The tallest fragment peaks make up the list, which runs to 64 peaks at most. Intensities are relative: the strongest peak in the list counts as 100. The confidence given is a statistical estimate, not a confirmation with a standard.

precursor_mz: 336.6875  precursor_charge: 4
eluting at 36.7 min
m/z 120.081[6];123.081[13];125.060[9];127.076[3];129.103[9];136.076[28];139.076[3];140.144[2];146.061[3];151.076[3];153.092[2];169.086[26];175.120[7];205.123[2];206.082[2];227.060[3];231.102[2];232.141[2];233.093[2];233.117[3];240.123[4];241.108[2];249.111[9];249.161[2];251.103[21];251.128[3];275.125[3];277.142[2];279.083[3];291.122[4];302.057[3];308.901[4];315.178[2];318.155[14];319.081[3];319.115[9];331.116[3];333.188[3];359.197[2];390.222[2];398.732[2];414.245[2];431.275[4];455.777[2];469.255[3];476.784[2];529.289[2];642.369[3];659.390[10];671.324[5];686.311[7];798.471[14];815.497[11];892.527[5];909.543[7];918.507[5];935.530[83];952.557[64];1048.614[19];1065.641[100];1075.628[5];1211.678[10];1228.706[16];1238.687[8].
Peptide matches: {"DYIHRIGRTGR": "more likely than not", "EYVHRIGRTGR": "less likely"}
Another sequence also explains some of the peaks.
Measured neutral mass: 1342.721 Da
Fragment assignments, assuming the first:
y(1): 175.120
y(2): 232.141
y(3): 333.188
y(6): 659.390
y(7): 815.497
y(8): 952.557
y(8)^2: 476.784
y(9): 1065.641
y(10): 1228.706
y(3)-H2O: 315.178
y(5)-NH3: 529.289
y(6)-NH3: 642.369
y(7)-NH3: 798.471
y(8)-NH3: 935.530
y(9)-NH3: 1048.614
y(10)-NH3: 1211.678
a(2): 251.103
imm(Y): 136.076

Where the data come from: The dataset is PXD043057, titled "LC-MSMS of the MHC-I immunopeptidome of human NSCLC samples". Sample source (organism): Homo sapiens. The sample: material: lung tumor tissue; clinical group: non-small cell lung carcinoma; extract: MHC class I immunoprecipitation (W6/32), eluted peptides. The peptides were not produced by a protease digestion step. Data acquired on orbitrap.